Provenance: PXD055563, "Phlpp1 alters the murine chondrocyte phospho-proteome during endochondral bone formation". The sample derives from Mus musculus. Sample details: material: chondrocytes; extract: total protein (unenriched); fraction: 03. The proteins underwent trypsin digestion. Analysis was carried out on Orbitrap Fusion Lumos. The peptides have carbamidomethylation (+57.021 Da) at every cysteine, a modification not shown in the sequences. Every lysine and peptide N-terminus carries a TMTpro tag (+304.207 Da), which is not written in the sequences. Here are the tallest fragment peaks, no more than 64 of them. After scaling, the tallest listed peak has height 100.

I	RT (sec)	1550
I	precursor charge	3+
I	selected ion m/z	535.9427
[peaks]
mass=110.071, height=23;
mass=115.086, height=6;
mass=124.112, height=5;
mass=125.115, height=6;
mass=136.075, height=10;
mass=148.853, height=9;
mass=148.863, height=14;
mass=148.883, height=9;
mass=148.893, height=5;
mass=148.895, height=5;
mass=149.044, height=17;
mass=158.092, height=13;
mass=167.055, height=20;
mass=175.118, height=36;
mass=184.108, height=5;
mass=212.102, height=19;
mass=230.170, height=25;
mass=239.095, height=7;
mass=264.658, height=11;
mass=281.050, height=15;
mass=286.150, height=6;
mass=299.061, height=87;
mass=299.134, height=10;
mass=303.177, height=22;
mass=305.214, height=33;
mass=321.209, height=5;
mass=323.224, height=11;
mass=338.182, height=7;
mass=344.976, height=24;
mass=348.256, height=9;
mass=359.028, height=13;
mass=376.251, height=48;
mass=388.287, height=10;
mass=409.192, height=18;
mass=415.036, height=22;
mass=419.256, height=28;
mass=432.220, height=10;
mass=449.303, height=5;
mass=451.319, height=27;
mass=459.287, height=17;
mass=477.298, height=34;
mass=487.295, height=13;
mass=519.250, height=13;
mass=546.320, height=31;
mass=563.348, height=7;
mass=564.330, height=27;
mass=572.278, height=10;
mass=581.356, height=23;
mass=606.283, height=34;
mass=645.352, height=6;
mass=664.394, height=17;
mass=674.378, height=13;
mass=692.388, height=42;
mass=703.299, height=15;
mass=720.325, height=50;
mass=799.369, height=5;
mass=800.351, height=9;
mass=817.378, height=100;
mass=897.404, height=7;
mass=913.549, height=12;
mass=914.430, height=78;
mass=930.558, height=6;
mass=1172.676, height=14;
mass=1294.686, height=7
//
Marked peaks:
| m/z | ion |
|---|---|
| 158.092 | y1-NH3 |
| 175.118 | y1 |
| 184.108 | int PN-CO |
| 212.102 | int PN |
| 286.150 | y3-NH3 |
| 299.134 | int PNS |
| 303.177 | y3 |
| 305.214 | cleaved tag |
| 348.256 | a1 |
| 376.251 | b1 |
| 409.192 | y8++ |
| 432.220 | y4 |
| 449.303 | a2 |
| 459.287 | b2-H2O |
| 477.298 | b2 |
| 519.250 | y5 |
| 546.320 | b3-H2O |
| 564.330 | b3 |
| 606.283 | y6 |
| 664.394 | a4 |
| 674.378 | b4-H2O |
| 692.388 | b4 |
| 703.299 | y7-NH3 |
| 720.325 | y7 |
| 799.369 | y8-H2O |
| 800.351 | y8-NH3 |
| 817.378 | y8 |
| 897.404 | y9-NH3 |
| 914.430 | y9 |
Ranking:
- ATSQPPNSSEAGR (confidence 0.99)
Modifications: only the fixed ones | Elemental formula: C59[13C]7H109N19[15N]2O25 | Precursor error: -1.0 ppm | Backbone bonds with an ion: 11 of 12 | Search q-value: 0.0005 | Protein: Ena/VASP-like protein (Evl, P70429) | Precursor neutral mass: 1604.806 Da | Order taken from the database: A11-G12